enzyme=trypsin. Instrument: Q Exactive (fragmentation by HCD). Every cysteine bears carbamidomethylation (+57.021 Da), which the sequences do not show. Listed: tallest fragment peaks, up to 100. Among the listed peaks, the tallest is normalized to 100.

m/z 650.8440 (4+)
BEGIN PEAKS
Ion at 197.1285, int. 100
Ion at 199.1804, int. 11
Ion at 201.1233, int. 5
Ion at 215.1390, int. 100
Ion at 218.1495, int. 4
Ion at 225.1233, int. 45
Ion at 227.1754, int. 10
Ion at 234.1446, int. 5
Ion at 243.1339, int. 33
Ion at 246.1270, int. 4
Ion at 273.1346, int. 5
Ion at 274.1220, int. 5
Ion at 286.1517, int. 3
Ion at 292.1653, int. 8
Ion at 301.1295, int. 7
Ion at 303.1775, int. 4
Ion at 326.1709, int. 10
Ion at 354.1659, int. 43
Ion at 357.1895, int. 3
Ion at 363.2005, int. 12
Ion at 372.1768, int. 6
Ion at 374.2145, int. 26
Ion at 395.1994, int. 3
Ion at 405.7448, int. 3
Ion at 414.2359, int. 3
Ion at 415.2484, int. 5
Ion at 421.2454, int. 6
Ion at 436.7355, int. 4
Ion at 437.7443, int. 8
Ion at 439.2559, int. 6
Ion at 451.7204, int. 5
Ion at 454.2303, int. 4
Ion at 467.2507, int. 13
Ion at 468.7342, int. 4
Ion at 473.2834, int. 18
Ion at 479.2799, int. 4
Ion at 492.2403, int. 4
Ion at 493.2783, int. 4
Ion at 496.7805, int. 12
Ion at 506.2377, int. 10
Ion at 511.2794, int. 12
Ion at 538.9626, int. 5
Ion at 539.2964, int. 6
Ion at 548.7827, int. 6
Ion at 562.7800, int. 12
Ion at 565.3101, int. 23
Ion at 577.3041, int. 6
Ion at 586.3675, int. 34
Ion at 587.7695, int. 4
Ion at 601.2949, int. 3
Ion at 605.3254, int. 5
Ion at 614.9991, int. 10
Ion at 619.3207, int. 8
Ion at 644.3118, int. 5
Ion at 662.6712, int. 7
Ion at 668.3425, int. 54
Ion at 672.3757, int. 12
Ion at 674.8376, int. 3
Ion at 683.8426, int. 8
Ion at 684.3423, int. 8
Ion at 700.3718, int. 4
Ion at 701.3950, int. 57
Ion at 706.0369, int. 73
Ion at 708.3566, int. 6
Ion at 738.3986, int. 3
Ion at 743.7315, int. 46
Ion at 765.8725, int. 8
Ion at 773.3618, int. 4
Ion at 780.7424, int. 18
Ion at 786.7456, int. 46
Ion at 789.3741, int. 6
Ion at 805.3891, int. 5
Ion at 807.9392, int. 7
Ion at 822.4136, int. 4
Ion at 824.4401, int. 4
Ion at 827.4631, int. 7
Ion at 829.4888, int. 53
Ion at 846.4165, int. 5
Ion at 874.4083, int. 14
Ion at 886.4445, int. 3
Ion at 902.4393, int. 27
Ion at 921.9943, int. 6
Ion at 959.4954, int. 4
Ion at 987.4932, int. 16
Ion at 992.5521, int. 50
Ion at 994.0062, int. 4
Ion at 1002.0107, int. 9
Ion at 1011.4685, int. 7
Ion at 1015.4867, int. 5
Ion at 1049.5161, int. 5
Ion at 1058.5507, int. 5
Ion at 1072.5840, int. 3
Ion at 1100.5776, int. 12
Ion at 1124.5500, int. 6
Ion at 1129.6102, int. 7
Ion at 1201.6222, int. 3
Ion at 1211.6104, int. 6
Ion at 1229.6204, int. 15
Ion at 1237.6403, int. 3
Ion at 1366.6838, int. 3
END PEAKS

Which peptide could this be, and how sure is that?
ELELLCLDRDTLHYKDLVAQR
ID confidence: confident, 99%
Runners-up: nothing close

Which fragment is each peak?
303.1775 → y2
374.2145 → y3
473.2834 → y4
586.3675 → y5
701.3950 → y6
829.4888 → y7
415.2484 → y7++
992.5521 → y8
496.7805 → y8++
1129.6102 → y9
565.3101 → y9++
672.3757 → y11++
807.9392 → y13++
538.9626 → y13+++
577.3041 → y14+++
921.9943 → y15++
614.9991 → y15+++
1002.0107 → y16++
668.3425 → y16+++
1058.5507 → y17++
706.0369 → y17+++
743.7315 → y18+++
786.7456 → y19+++
824.4401 → y20+++
243.1339 → b2
372.1768 → b3
886.4445 → b14++
286.1517 → y2-NH3
357.1895 → y3-NH3
225.1233 → b2-H2O
354.1659 → b3-H2O
467.2507 → b4-H2O
215.1390 → a2
199.1804 → internal LL-CO
227.1754 → internal LL
246.1270 → internal LC-CO
273.1346 → internal HY-CO
274.1220 → internal LC
292.1653 → internal YK
301.1295 → internal HY
539.2964 → y13+++ 13C
Another precursor seems to contribute: ERDKIM[Oxidation]IFPGFFGYSK, 3+, precursor 651.00. Ions: y2 234.1446, y4 454.2303, y5 601.2949, y7 805.3891, y8 902.4393, y9 1049.5161